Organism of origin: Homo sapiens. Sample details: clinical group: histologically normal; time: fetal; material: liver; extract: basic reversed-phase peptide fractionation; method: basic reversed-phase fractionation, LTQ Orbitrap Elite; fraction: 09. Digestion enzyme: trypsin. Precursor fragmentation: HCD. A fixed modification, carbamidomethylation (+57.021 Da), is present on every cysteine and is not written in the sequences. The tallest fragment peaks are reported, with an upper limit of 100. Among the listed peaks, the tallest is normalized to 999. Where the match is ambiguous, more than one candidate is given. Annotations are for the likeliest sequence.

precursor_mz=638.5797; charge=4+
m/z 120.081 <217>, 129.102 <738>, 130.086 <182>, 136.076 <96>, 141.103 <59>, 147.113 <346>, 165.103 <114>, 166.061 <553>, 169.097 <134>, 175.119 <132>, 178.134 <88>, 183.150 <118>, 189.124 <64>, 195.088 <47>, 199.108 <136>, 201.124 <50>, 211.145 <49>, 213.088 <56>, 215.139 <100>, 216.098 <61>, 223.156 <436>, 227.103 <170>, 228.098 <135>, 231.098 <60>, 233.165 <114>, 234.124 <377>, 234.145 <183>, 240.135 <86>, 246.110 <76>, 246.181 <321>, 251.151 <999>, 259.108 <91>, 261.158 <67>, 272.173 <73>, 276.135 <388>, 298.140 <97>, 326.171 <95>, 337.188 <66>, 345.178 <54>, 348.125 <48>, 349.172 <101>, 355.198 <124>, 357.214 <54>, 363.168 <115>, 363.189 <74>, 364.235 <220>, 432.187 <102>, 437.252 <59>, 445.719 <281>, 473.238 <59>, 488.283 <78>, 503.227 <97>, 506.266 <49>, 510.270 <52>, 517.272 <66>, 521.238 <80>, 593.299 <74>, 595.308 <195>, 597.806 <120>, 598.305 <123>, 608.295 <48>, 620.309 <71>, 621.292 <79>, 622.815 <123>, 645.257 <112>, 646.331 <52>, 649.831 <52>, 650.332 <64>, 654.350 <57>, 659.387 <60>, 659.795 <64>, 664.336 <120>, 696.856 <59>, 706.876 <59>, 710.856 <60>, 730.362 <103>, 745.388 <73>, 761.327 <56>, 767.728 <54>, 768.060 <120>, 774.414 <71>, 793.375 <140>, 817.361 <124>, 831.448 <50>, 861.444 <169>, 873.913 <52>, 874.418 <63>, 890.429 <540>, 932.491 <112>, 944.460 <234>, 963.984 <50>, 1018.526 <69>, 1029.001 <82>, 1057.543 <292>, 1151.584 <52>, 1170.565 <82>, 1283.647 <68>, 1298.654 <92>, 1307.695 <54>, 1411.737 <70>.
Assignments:
147.113: y1
246.181: y2
506.266: y4
593.299: y5
664.336: y6
793.375: y7
890.429: y8
445.719: y8^2
1018.526: y9
622.815: y11^2
963.984: y17^2
767.728: y20^3
251.151: b2
364.235: b3
1307.695: b11
654.350: b11^2
831.448: b14^2
129.102: y1-H2O
130.086: y1-NH3
357.214: y3-H2O
646.331: y6-H2O
223.156: a2
298.140: int(PEA)
337.188: int(PEK-H2O)
348.125: int(SME)
355.198: int(PEK)
645.257: int(PEASME)
120.081: imm F
768.060: y20^3 iso1
Proposed sequence: IHIFNERPGKDPEKPEASMEVK [very strong]
Modified residues: none
Chemical formula: C112H179N31O35S
Theoretical neutral mass: 2550.2901 Da
Precursor mass error: -0.1 ppm
Bond coverage: 12 of 21
From protein: Inter-alpha-trypsin inhibitor heavy chain H2 (ITIH2, P19823)
Location: 869-890
Species: Homo sapiens
Precursor neutral mass: 2550.290 Da
Stretches of unproven order: I1-H2, F4-N5, E6-D11, P12-E13, M19-E20